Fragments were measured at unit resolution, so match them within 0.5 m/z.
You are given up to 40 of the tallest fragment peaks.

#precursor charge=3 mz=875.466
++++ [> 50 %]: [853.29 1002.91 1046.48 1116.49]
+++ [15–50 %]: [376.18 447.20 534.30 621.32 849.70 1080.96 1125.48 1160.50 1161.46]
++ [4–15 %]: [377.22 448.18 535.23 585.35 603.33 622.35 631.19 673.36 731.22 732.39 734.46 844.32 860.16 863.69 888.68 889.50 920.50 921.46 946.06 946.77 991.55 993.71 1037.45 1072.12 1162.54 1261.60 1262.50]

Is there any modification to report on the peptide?
Affirmative: a TMT 6/10/11-plex tag on the N-terminus, carbamidomethylation on C2 and a TMT 6/10/11-plex tag on K21.

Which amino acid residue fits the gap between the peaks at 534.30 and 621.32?
The two peaks differ by 87.02; this matches serine (S), residue mass 87.03.

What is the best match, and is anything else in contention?
[TMT6plex]-GC[Carbamidomethyl]IISETGITSEQVADISSAK[TMT6plex], secure

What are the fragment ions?
b17^2+ (1002.91), b18^2+ (1046.48), b14^2+ (853.29), b20-H2O^2+ (1116.49), y4 (621.32), y1 (376.18), b2 or y2 (447.20), y3 (534.30), b9 (1160.50), b20^2+ (1125.48), b9 isotope (1161.46), b15^2+ (888.68), b4 (673.36), b16^2+ (946.06), b18-H2O^2+ or b18-NH3^2+ (1037.45), y7 (920.50), y4 isotope (622.35), y3 isotope (535.23), b10 (1261.60), b17-H2O^2+ (993.71), y7 isotope (921.46), y1 isotope (377.22), b10^2+ (631.19), y5 (734.46), y4-H2O (603.33), b10 isotope (1262.50)